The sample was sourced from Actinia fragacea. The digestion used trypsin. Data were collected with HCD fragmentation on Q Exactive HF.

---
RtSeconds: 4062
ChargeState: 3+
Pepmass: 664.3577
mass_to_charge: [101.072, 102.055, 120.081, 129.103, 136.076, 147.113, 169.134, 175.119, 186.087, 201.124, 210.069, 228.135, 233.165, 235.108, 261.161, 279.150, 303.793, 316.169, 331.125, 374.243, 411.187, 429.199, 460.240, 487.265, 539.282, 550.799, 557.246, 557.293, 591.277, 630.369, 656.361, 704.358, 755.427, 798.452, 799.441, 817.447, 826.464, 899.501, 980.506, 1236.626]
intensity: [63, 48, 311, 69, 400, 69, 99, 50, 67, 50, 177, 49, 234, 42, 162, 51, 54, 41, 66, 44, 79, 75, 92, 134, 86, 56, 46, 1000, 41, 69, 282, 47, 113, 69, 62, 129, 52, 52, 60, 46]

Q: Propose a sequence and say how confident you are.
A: FLLSDQLYANAVVPPSEK (99%)

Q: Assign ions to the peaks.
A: {"101.072": "Imm-Q", "102.055": "Imm-E", "120.081": "Imm-F", "129.103": "y1-H2O", "136.076": "Imm-Y", "147.113": "y1", "186.087": "int(AN)", "201.124": "int(LS)", "233.165": "a2", "235.108": "int(YA)", "261.161": "b2", "279.150": "y5++", "331.125": "int(SDQ)", "374.243": "b3", "411.187": "int(PPSE)", "460.240": "y4", "539.282": "y5-H2O", "557.293": "y5", "656.361": "y6", "704.358": "b6", "755.427": "y7", "799.441": "b7-H2O", "817.447": "b7", "826.464": "y8", "980.506": "b8", "1236.626": "b11"}

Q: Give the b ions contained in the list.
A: b2, b3, b6, b7, b8 and b11.

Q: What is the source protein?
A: Prefoldin subunit 3 (LOC116286305, A0A6P8H7D5, Actinia tenebrosa), residues 112 to 129.

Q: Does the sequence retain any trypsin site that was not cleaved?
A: No missed cleavages.